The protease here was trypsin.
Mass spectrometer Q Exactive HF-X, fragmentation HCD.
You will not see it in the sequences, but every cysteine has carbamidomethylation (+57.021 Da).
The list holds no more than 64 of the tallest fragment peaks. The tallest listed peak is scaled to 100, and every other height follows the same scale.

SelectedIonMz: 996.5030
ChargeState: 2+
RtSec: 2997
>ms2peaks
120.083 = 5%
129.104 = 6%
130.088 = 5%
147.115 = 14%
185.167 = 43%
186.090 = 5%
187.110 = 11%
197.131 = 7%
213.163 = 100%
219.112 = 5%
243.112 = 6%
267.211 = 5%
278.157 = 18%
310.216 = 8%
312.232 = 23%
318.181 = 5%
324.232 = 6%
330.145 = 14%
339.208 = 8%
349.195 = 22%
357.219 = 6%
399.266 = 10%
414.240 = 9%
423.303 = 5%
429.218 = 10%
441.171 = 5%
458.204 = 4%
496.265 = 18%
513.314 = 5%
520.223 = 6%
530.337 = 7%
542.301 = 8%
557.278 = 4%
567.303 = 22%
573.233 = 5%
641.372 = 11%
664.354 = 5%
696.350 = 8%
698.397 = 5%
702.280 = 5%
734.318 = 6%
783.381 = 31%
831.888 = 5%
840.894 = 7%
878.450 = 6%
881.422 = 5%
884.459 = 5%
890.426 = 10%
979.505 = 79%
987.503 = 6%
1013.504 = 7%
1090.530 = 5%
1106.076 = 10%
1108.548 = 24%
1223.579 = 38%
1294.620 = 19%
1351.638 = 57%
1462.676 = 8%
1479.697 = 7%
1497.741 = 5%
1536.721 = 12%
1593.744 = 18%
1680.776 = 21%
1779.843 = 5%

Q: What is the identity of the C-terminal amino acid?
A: Lysine, symbol K.

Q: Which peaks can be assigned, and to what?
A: 147.12 (y1), 278.16 (y2), 349.20 (y3), 496.27 (y4), 567.30 (y5), 696.35 (y6), 783.38 (y7), 979.51 (y9), 1108.55 (y10), 1223.58 (y11), 1294.62 (y12), 1351.64 (y13), 1479.70 (y14), 1536.72 (y15), 1593.74 (y16), 1680.78 (y17), 840.89 (y17(2+)), 1779.84 (y18), 890.43 (y18(2+)), 213.16 (b2), 312.23 (b3), 399.27 (b4), 513.31 (b6), 641.37 (b7), 698.40 (b8), 884.46 (b10), 1013.50 (b11), 129.10 (y1-H2O), 130.09 (y1-NH3), 1090.53 (y10-H2O), 1462.68 (y14-NH3), 831.89 (y17-H2O(2+)), 881.42 (y18-H2O(2+)), 185.17 (a2), 987.50 (p-H2O(2+)), 186.09 (internal GQ), 187.11 (internal VS), 197.13 (internal PV), 243.11 (internal GGQ), 330.15 (internal SGGQ), 120.08 (Imm-F)

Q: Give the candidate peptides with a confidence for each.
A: IVVSGGQGADEPVSEAFAMK [99%]

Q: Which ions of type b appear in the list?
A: b2, b3, b4, b6, b7, b8, b10 and b11.

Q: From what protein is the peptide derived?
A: DUF218 domain-containing protein (CKN69_01790, A0A7Z8G569, Carnobacterium divergens), residues 204 to 223; it is shared, with other genes numbering 1.